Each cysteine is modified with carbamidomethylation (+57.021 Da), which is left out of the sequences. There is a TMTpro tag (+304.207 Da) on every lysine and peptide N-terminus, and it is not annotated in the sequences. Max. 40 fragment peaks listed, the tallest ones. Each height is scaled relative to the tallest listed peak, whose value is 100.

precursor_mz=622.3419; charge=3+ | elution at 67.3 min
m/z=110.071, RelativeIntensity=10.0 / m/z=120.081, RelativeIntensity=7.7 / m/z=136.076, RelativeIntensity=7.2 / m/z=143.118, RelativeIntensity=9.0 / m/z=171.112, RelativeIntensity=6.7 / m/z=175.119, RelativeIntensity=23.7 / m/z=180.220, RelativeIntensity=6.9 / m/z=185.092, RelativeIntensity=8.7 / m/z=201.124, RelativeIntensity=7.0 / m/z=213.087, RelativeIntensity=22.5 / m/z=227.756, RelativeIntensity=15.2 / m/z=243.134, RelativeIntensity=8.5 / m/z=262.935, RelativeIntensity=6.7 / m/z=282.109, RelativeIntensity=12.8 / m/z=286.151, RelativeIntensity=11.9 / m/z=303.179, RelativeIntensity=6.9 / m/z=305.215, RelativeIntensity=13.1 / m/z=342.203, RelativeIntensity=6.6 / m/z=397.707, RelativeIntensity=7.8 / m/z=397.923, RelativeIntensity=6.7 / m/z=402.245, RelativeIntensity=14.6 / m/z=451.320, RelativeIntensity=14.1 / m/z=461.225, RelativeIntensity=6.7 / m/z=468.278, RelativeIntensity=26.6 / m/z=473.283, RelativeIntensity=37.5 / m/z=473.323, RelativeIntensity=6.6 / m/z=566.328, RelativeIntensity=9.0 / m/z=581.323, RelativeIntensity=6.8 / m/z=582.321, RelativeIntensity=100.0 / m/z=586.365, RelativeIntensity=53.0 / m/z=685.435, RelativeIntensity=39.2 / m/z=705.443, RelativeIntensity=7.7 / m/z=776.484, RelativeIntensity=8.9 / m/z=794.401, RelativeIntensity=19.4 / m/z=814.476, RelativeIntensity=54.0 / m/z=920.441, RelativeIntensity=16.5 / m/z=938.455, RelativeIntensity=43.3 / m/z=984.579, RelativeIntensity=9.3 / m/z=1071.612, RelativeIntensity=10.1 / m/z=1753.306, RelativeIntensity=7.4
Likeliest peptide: YNPDSGLEVLAVQR
Match confidence: 99%
Other contenders: -
Modifications: only the fixed ones; Calculated monoisotopic mass: 1864.0015 Da; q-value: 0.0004; Source protein: ATP-dependent RNA helicase DHX33 (DHX33, Q9H6R0); Location: 380-393; Observed mass: 1864.004 Da
Matched peaks: 175.119 y1, 303.179 y2, 402.245 y3, 473.283 y4, 586.365 y5, 685.435 y6, 814.476 y7, 984.579 y9, 1071.612 y10, 468.278 b1, 582.321 b2, 794.401 b4, 938.455 b6, 286.151 y2-17, 920.441 b6-18, 143.118 internal-GL-28, 171.112 internal-GL, 185.092 internal-PD-28, 213.087 internal-PD, 243.134 internal-LE, 342.203 internal-LEV, 136.076 imm Y, 305.215 cleaved tag

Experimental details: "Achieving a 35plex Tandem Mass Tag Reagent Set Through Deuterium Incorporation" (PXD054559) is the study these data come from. Organism of origin: Homo sapiens. Recorded for this sample: material: cells. The proteins were cleaved with trypsin. Tandem mass spectra were obtained by HCD.